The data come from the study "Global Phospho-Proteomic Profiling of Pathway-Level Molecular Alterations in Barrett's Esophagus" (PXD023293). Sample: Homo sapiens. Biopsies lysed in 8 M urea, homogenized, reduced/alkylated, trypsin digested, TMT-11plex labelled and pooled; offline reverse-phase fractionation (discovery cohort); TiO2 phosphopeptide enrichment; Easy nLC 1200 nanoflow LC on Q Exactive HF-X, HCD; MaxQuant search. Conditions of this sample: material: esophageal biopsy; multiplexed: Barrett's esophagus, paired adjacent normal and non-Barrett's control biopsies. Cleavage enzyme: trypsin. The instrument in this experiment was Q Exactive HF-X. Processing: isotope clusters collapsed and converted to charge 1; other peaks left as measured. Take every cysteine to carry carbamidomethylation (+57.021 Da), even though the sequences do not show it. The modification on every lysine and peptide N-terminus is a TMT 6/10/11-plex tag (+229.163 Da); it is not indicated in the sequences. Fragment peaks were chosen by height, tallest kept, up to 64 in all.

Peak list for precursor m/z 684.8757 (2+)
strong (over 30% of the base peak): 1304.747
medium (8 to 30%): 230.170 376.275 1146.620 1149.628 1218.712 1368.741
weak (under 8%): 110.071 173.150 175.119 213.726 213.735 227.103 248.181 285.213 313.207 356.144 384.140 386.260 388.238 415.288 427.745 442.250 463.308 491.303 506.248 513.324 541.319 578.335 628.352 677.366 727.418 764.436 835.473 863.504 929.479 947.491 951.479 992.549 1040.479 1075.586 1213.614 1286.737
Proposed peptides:
- M[Oxidation]EVSVSDK (90%)
Cleavages seen: 6 of 7
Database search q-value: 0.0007
Protein match: N-acylneuraminate cytidylyltransferase (CMAS, Q8NFW8)
Protein's organism: Homo sapiens
Order not shown by the fragments: S4-V5
Peak labels:
intact tag	230.170
precursor	1368.741
y1	376.275
b7-CH4SO	929.479
b2-CH4SO	442.250
y5	764.436
y3	578.335
b4-CH4SO	628.352
y7	992.549
y6	863.504
b3-CH4SO	541.319
b2	506.248
b5-CH4SO	727.418
y2	491.303